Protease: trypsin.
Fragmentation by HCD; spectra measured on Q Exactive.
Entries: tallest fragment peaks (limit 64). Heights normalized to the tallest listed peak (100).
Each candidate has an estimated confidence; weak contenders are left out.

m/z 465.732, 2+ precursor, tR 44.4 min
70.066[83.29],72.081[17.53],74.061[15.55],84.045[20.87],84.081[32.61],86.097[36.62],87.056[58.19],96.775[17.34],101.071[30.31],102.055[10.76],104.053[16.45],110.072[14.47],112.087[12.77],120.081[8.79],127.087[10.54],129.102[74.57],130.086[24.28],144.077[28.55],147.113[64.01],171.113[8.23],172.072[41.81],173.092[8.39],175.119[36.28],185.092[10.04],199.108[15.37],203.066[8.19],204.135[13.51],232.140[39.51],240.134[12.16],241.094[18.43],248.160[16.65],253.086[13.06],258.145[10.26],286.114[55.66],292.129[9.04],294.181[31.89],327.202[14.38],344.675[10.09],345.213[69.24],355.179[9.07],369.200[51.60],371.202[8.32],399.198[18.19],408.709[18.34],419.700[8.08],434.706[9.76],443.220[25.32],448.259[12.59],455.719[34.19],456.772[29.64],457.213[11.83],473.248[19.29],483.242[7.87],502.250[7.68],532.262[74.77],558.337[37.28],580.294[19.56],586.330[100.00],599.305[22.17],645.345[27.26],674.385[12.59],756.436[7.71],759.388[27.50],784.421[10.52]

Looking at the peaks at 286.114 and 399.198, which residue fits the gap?
The separation is 113.084, consistent with leucine or isoleucine (L/I) at residue mass 113.084.

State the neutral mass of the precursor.
Result 929.449 Da; calc: (m/z − 1.00728) × 2.

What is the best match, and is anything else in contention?
[Carbamidomethyl]-GGNLYHGR - strong; else [Carbamidomethyl]-GGNIYHGR - very weak

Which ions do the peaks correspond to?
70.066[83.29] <unknown>,72.081[17.53] <unknown>,74.061[15.55] <unknown>,84.045[20.87] <unknown>,84.081[32.61] <unknown>,86.097[36.62] <Imm-L/I>,87.056[58.19] <a1>,96.775[17.34] <unknown>,101.071[30.31] <unknown>,102.055[10.76] <unknown>,104.053[16.45] <unknown>,110.072[14.47] <Imm-H>,112.087[12.77] <Imm-R-NH3>,120.081[8.79] <unknown>,127.087[10.54] <unknown>,129.102[74.57] <unknown>,130.086[24.28] <unknown>,144.077[28.55] <a2>,147.113[64.01] <unknown>,171.113[8.23] <unknown>,172.072[41.81] <b2>,173.092[8.39] <unknown>,175.119[36.28] <y1>,185.092[10.04] <unknown>,199.108[15.37] <unknown>,203.066[8.19] <unknown>,204.135[13.51] <unknown>,232.140[39.51] <y2>,240.134[12.16] <unknown>,241.094[18.43] <unknown>,248.160[16.65] <unknown>,253.086[13.06] <unknown>,258.145[10.26] <unknown>,286.114[55.66] <b3>,292.129[9.04] <unknown>,294.181[31.89] <unknown>,327.202[14.38] <unknown>,344.675[10.09] <unknown>,345.213[69.24] <unknown>,355.179[9.07] <unknown>,369.200[51.60] <y3>,371.202[8.32] <a4>,399.198[18.19] <b4>,408.709[18.34] <y7++>,419.700[8.08] <unknown>,434.706[9.76] <unknown>,443.220[25.32] <unknown>,448.259[12.59] <unknown>,455.719[34.19] <unknown>,456.772[29.64] <unknown>,457.213[11.83] <precursor-NH3++>,473.248[19.29] <unknown>,483.242[7.87] <unknown>,502.250[7.68] <unknown>,532.262[74.77] <y4>,558.337[37.28] <unknown>,580.294[19.56] <unknown>,586.330[100.00] <unknown>,599.305[22.17] <unknown>,645.345[27.26] <y5>,674.385[12.59] <unknown>,756.436[7.71] <unknown>,759.388[27.50] <y6>,784.421[10.52] <unknown>